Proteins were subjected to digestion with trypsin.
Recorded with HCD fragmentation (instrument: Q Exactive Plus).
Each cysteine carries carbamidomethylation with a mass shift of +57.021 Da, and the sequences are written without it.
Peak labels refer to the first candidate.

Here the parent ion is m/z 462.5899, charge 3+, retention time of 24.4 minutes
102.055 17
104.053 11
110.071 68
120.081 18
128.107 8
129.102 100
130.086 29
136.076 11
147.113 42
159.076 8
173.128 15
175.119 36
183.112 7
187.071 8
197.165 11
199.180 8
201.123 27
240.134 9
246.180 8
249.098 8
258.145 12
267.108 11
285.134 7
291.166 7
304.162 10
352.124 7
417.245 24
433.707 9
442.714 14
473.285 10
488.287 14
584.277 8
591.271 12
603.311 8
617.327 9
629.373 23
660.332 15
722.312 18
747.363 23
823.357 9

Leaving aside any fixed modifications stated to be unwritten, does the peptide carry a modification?
Modifications to report: none.

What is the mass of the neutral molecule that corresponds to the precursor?
1384.748 Da, obtained as 3 × (m/z − 1.00728).

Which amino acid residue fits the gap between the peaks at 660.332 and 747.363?
The step is 87.031; serine (S) has residue mass 87.032 and matches it.

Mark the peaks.
147.113 -> y1, 291.166 -> y3, 603.311 -> y6, 660.332 -> y7, 747.363 -> y8, 442.714 -> y9(2+), 129.102 -> y1-H2O, 130.086 -> y1-NH3, 433.707 -> y9-H2O(2+), 110.071 -> H immonium, 120.081 -> F immonium

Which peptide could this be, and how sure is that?
#1 KIIFHSGPTNSGK [0.99]